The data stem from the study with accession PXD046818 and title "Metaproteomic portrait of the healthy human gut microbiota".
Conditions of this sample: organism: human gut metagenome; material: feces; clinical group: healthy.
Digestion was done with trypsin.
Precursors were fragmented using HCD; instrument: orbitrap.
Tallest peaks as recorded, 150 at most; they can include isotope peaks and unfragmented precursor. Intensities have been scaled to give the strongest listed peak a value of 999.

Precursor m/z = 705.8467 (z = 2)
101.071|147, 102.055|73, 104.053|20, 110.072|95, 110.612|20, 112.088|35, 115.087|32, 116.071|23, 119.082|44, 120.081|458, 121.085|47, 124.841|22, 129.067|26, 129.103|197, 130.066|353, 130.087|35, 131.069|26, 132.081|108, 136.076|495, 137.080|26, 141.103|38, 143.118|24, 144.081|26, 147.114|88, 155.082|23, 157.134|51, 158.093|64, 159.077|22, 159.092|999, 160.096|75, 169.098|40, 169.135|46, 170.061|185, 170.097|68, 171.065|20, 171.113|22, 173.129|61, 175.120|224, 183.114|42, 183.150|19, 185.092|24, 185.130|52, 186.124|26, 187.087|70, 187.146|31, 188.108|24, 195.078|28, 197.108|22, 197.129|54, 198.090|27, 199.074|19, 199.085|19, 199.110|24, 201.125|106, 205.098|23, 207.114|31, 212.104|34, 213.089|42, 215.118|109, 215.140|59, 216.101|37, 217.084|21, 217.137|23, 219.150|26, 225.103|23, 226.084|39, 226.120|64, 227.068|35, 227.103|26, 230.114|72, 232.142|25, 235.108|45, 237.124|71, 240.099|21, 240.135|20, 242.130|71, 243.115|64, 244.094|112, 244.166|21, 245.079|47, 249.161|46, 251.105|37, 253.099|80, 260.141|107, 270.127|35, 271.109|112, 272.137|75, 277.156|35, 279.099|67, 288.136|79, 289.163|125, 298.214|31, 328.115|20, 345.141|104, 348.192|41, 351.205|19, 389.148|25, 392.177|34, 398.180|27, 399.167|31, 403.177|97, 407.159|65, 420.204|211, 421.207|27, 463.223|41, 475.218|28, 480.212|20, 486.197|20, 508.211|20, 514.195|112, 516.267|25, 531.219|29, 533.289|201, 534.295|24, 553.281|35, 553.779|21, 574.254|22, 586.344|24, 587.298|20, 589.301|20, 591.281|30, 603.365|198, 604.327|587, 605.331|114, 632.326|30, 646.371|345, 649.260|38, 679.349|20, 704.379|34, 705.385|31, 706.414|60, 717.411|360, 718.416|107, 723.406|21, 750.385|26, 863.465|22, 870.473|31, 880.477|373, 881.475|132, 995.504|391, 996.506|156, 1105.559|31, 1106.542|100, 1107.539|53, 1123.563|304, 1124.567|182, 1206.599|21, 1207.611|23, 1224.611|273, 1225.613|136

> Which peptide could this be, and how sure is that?
WTQDYIAIMGGR, firm, 99%

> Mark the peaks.
Imm-Q (101.07), Imm-M (104.05), Imm-R-NH3 (112.09), Imm-Y (136.08), Imm-Y isotope (137.08), internal IA-CO (157.13), y1-NH3 (158.09), Imm-W (159.09), Imm-W isotope (160.10), y1 (175.12), internal IA (185.13), internal TQ-H2O (212.10), internal TQ (230.11), y2 (232.14), internal QD (244.09), internal YI-CO (249.16), internal DY-CO (251.11), a2 (260.14), b2-H2O (270.13), y3-NH3 (272.14), internal YI (277.16), internal DY (279.10), b2 (288.14), y3 (289.16), internal IAI (298.21), internal TQD (345.14), internal YIA (348.19), b3-H2O (398.18), b3-NH3 (399.17), y4-NH3 (403.18), internal QDY (407.16), y4 (420.20), y4 isotope (421.21), internal DYIA (463.22), b4-NH3 (514.20), y5-NH3 (516.27), b4 (531.22), y5 (533.29), y5 isotope (534.30), y10-H2O^2 (553.28), y10-H2O^2 isotope (553.78), y6-NH3 (587.30), y6 (604.33), y6 isotope (605.33), y7 (717.41), y7 isotope (718.42), y8 (880.48), y8 isotope (881.48), y9 (995.50), y9 isotope (996.51), y10-H2O (1105.56), y10-NH3 (1106.54), y10-NH3 isotope (1107.54), y10 (1123.56), y10 isotope (1124.57), y11-H2O (1206.60), y11-H2O isotope (1207.61), y11 (1224.61), y11 isotope (1225.61)

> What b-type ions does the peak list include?
b2 and b4.